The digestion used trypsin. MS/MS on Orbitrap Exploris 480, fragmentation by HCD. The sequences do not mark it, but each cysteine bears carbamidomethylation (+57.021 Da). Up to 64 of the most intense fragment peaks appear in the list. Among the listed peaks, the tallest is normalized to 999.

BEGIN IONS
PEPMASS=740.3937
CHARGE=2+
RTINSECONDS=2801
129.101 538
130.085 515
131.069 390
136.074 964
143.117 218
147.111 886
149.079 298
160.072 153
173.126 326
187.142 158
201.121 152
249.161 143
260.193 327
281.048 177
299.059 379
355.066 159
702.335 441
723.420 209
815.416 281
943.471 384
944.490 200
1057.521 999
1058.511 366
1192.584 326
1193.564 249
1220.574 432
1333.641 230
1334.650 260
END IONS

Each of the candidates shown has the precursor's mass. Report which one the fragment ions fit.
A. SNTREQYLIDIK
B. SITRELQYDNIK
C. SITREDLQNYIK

It is C, SITREDLQNYIK. Tally of matched b and y ions: 3 for A, 4 for B and 8 for C.

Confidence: 0.99
Matched peaks: b9 (1057.521), Imm-Y (136.074), y1 (147.111), y1-H2O (129.101), y1-NH3 (130.085), b6 (702.335), b10 (1220.574), b8 (943.471), y2 (260.193), a2 (173.126), a10 (1192.584), b7 (815.416), b2 (201.121)